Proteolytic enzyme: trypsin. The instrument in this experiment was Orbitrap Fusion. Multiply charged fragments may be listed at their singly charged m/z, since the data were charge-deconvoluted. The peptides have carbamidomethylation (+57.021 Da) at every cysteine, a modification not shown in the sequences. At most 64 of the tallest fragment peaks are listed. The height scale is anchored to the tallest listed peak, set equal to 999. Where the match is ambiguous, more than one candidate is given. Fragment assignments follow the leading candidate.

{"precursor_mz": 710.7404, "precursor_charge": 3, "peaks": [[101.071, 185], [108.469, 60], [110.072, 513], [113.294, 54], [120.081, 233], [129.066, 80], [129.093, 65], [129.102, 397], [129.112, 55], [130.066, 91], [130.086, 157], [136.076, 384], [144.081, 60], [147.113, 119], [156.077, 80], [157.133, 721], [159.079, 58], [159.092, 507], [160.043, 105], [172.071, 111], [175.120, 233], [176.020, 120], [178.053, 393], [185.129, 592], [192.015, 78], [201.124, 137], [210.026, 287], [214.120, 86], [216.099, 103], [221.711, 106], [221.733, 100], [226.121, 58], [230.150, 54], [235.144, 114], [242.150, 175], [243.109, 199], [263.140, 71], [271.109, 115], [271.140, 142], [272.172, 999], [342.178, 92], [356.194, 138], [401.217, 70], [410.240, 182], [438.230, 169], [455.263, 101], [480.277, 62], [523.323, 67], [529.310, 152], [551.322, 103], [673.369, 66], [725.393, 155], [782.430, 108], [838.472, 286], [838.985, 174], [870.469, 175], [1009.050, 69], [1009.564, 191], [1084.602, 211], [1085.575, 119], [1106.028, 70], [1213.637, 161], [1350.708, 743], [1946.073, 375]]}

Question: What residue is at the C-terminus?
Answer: R (arginine).

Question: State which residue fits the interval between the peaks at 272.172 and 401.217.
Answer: Difference 129.045, in line with glutamate (E) (residue mass 129.043).

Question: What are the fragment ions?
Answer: imm Q (101.071), imm H (110.072), int. AG (129.066), imm R (129.112), a2 (157.133), int. GN (172.071), y1 (175.120), b2 (185.129), int. NV (214.120), b3 (242.150), int. NQ (243.109), int. GNV (271.140), y2 (272.172), int. NQV (342.178), b4 (356.194), y3 (401.217), b5-NH3 (438.230), b5 (455.263), y4 (529.310), b6-NH3 (551.322), y12++ (725.393), y14++ (838.472), y7 (870.469), y18++ (1009.050), y9 (1084.602), y10 (1213.637), y11 (1350.708), y17 (1946.073)

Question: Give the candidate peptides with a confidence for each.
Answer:
1) LAGNVLLVHETLNQVKEPR [0.99]

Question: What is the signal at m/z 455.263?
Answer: What appears at m/z 455.263 is b5, namely the first 5 residues (LAGNV), charge 1+.